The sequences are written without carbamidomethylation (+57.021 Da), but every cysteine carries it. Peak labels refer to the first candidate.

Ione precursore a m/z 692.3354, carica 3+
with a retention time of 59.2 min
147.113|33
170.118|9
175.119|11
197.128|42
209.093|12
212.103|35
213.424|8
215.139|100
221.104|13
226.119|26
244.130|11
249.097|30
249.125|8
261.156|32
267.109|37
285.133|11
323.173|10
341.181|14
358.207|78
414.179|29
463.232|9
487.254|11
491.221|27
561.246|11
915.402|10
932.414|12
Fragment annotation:
y1 +K: 147.11
y2 +N: 261.16
y3 +P: 358.21
y4 +E: 487.25
y4++: 244.13
b7: 932.41
y3-NH3: 341.18
b4-H2O: 491.22
a2: 215.14
internal-PN: 212.10
internal-EH-H2O: 249.10
internal-EH: 267.11
internal-HF: 285.13
internal-EHF: 414.18
internal-EHFF: 561.25
Proposed sequence: EIEHFFEHYKDLEPNK (prob. 0.90)
Mods: none; Calculated mass: 2073.9796 Da; Bond coverage: 5 of 15; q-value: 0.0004; Neutral mass: 2073.984 Da

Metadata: The sample analysed here came from Microbacterium sp. LEw-1055. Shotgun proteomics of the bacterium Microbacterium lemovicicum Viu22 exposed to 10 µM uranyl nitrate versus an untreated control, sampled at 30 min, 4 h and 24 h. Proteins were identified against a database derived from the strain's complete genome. Sample conditions: strain: Viu22. Proteins were proteolysed with trypsin. Data acquired on Q Exactive HF.